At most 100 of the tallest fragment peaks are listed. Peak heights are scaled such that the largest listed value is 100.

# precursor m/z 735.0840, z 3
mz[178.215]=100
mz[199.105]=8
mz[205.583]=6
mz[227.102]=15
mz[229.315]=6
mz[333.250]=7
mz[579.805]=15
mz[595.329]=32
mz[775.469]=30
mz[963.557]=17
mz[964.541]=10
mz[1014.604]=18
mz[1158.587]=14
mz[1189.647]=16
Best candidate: LPYK[GG]VLSVPESTPFTAVLK (60%)
Interpreted peaks: 775.469 y(7), 963.557 y(9), 1189.647 y(11), 595.329 y(11)++, 1014.604 b(8)

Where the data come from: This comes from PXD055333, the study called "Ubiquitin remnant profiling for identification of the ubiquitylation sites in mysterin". The sample was sourced from Homo sapiens. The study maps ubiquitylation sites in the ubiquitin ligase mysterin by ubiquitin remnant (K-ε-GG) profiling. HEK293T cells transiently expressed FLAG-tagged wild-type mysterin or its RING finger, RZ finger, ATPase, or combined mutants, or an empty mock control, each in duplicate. Experimental condition: strain: HEK293T; material: cells; genotype: mysterin RING finger and ATPase mutant (H4014N/K2426A/K2775A) overexpression; extract: K-ε-GG ubiquitin remnant peptide enrichment. For digestion, trypsin was used. The instrument was Orbitrap Fusion Lumos, and the fragmentation method was HCD.